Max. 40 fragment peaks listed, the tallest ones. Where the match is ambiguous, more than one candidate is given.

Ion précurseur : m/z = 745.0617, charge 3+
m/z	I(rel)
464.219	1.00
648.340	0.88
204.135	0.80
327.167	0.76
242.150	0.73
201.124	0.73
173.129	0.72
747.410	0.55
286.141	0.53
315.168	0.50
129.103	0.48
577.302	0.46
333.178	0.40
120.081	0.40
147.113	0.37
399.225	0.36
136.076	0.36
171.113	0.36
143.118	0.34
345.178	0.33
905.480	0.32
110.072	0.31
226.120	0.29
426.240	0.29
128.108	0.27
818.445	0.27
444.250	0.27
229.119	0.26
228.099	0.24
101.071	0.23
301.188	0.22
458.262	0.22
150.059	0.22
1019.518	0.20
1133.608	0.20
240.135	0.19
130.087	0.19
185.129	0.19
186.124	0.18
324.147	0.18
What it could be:
  VTGSVIGIDLGTTNSAVAIMEGK, 99%
PTMs: none | Elemental formula: C95H165N25O34S | Bond coverage: 13 of 22 | Protein: Iron-sulfur cluster biogenesis chaperone, mitochondrial (hsp70-5, Q7RVX2) | Organism: Neurospora crassa | Order not fixed by the main ion series: V1-T2, G3-S4, I6-T13
Peak identities:
464.22  y4
648.34  y6
204.14  y2
327.17  b4-18
242.15  internal AVA
201.12  b2
173.13  a2
747.41  y7
286.14  internal GID
315.17  y3-18
129.10  y1-18
577.30  y5
333.18  y3
147.11  y1
399.23  internal IGID
171.11  internal IG
143.12  internal IG-28
345.18  b4
905.48  y9
426.24  b5-18
818.45  y8
444.25  b5
229.12  internal ID
1019.52  y10
240.14  b3-18
130.09  y1-17
185.13  internal AI
186.12  y2-18

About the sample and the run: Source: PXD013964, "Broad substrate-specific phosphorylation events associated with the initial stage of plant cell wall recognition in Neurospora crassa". Species sampled: Neurospora crassa. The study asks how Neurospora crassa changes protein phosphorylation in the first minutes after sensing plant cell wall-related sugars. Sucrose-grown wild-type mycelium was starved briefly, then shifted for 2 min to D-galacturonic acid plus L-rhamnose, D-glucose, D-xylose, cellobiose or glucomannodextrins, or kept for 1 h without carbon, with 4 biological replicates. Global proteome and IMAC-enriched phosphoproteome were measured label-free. Experimental condition: strain: FGSC 2489; genotype: wild type; medium: Vogel's salts, pre-grown on 2% sucrose; treatment: cellobiose; dose: 0.5%; time: 2 minute. Proteins were subjected to digestion with trypsin. MS/MS acquired on Q Exactive.